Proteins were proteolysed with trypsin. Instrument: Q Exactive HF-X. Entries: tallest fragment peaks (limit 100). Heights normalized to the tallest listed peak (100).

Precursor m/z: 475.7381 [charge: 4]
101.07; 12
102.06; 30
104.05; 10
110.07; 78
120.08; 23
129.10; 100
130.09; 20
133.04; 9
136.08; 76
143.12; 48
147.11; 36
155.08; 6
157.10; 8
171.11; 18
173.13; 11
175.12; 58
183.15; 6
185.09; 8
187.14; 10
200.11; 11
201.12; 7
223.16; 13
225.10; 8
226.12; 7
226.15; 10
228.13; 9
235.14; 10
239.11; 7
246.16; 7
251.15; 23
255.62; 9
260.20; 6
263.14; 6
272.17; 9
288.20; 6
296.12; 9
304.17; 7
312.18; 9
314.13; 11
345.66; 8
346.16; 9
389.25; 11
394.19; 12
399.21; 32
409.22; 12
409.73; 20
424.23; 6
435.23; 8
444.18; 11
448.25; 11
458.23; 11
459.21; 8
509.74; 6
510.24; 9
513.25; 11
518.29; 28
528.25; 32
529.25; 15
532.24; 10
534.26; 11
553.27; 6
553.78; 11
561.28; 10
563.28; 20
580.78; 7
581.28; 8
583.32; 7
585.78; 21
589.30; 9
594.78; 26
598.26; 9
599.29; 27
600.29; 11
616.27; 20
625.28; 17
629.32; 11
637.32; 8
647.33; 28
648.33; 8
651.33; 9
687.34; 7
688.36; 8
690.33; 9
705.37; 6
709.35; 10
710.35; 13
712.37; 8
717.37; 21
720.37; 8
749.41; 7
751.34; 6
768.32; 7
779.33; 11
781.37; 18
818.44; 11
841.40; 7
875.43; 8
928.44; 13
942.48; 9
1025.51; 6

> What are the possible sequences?
1. GLLHSETHPSEIAESHR (secure)

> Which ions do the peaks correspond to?
imm. E = 102.06, imm. H = 110.07, a2 = 143.12, b2 = 171.11, y1 = 175.12, y3^2 = 200.11, y4-18^2 = 255.62, PSE-18 internal = 296.12, y2 = 312.18, PSE internal = 314.13, y3 = 399.21, b13^3 = 458.23, y4-18 = 510.24, y9^2 = 513.25, y4 = 528.25, y5-18 = 581.28, b11-18^2 = 585.78, b11^2 = 594.78, y5 = 599.29, b6 = 637.32, b12^2 = 651.33, y6 = 712.37, b7-18 = 720.37, y7 = 841.40, b8 = 875.43, y8 = 928.44, y9 = 1025.51

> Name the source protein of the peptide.
Histidine ammonia-lyase (DPMN_004066, A0A9D4RT81, Dreissena polymorpha), residues 369 to 385.

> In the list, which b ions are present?
b2, b6, b8, b11, b12 and b13.